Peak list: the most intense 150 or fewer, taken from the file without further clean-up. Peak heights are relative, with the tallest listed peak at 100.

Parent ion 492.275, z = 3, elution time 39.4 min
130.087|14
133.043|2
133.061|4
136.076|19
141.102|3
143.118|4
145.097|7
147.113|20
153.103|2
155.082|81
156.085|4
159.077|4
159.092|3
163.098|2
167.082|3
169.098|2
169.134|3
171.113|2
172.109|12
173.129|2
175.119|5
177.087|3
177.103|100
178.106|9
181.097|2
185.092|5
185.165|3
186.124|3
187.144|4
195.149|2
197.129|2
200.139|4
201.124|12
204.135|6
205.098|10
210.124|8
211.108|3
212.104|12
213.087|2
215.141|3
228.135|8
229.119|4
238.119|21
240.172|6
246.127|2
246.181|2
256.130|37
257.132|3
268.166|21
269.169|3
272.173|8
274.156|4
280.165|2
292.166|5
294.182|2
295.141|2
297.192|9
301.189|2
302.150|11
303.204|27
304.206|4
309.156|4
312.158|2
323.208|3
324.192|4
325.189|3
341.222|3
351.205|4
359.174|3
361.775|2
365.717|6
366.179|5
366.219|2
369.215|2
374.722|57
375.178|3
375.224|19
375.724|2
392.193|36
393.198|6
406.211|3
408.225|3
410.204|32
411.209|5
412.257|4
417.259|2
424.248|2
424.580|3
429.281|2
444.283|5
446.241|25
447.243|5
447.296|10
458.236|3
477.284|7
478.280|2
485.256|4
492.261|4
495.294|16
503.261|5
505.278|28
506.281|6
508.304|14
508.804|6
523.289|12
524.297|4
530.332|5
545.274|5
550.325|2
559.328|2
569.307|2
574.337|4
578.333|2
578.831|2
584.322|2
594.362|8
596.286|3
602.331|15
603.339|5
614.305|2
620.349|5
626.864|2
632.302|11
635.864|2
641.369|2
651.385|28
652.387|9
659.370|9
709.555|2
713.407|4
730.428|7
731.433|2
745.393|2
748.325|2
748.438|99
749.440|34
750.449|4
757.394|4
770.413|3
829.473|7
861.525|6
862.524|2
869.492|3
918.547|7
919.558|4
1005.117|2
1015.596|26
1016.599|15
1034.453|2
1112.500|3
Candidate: none found
Observed mass: 1473.803 Da

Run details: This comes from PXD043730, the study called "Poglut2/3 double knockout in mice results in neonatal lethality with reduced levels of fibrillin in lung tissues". Species of origin: Mus musculus. Proteins were subjected to digestion with trypsin. Instrument: Q Exactive, HCD.